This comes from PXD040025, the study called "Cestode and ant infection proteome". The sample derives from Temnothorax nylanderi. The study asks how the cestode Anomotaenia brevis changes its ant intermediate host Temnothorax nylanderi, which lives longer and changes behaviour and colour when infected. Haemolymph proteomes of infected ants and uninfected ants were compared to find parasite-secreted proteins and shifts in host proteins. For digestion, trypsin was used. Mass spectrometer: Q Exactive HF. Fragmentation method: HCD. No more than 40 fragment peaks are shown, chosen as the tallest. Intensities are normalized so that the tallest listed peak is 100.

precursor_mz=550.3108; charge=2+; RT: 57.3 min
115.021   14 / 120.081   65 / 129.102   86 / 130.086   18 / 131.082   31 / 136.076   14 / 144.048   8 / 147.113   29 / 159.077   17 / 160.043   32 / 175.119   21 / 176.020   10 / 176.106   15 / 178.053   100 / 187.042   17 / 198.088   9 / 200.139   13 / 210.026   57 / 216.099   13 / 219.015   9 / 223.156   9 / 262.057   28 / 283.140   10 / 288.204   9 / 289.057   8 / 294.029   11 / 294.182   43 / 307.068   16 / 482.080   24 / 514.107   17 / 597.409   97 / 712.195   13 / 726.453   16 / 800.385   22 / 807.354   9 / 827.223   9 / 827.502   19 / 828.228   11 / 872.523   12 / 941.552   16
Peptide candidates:
  SANTEPLVLR (very high)
Mods: none | Mass error: +3.4 ppm | Intensity explained: 23% | Bond coverage: 6 of 9 | Neutral mass: 1098.607 Da
Peak annotations: 175.119: y1, 288.204: y2, 597.409: y5, 726.453: y6, 827.502: y7, 941.552: y8, 159.077: b2, 131.082: a2